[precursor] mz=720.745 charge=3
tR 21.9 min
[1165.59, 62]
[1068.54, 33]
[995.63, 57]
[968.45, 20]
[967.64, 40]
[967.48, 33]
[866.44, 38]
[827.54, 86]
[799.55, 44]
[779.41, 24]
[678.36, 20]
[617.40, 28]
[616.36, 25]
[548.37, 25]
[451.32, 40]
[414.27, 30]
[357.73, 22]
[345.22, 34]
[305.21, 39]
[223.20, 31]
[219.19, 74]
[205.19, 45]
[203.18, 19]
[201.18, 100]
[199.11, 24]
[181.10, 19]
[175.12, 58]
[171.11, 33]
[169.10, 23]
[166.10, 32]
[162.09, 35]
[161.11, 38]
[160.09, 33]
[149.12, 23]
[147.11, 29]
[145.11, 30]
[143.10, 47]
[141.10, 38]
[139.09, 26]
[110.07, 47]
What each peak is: 175.12 [y1]; 678.36 [y6]; 779.41 [y7]; 866.44 [y8]; 967.48 [y9]; 1068.54 [y10]; 1165.59 [y11]; 617.40 [b3]; 357.73 [b4^2]; 827.54 [b5]; 414.27 [b5^2]; 995.63 [b7]; 799.55 [a5]; 967.64 [a7]; 305.21 [intact tag]
Plausible peptides:
1. (itraq8)-RGVPLPAPTTSTSTAIMR - 90%
Formula: C86[13C]7H162N27[15N]O28S | Theoretical neutral mass: 2159.2039 Da | Share of listed intensity explained: 41% | Cleavages seen: 10 of 17 | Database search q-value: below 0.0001 | Neutral mass: 2159.213 Da | Residues whose order the peaks leave open: R1-V3, P6-A7, S13-M17

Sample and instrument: This one is from Acanthochromis polyacanthus. The sample: material: whole brain; time: juvenile, 5 weeks old; extract: protein, tryptic peptides, SCX fractionated; mixed channels: control and elevated CO2 (short-term, long-term, inter-generational) for sensitive and tolerant parental phenotypes. The enzyme used for digestion was trypsin. The spectra were recorded on Q Exactive HF.